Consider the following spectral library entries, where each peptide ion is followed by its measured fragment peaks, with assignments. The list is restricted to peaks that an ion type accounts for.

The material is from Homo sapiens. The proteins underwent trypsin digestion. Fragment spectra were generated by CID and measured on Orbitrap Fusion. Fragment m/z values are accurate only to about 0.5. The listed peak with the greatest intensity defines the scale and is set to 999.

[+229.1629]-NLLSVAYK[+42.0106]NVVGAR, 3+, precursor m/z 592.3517
[246.3,32] y2
[303.5,298] y3
[402.4,242] y4
[403.5,32] y4 isotope
[414.6,121] b6^2
[457.3,20] b2
[475.1,150] y8^2
[510.6,120] y9^2
[570.5,56] b3
[581.1,293] b8^2
[615.4,202] y6
[616.4,63] y6 isotope
[638.1,80] b9^2
[657.3,42] b4
[687.7,999] b10^2
[737.4,653] b11^2
[756.5,111] b5
[757.7,50] b5 isotope
[765.8,216] b12^2
[801.4,390] b13^2
[827.5,127] b6
[828.6,42] b6 isotope
[948.6,74] y8
[990.6,32] b7
[991.6,18] b7 isotope
[1019.7,24] y9
Probability correct: 99%

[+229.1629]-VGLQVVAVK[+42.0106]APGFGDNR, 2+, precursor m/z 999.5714
[289.2,124] y2
[329.1,110] b1
[386.3,138] b2
[471.4,115] a3
[499.3,224] b3
[627.3,489] b4
[698.4,137] a5
[726.4,569] b5
[762.3,999] y7
[763.3,114] y7 isotope
[797.7,182] a6
[816.5,121] y8-NH3
[825.5,639] b6
[833.4,444] y8
[896.5,822] b7
[990.9,254] precursor-H2O^2
[1102.7,344] y10
[1165.8,623] b9
[1173.6,566] y11
[1236.9,664] b10
[1273.0,555] y12
[1371.9,330] y13
[1499.9,194] y14
[1670.1,337] y16
[1710.2,330] b15
Probability correct: 99%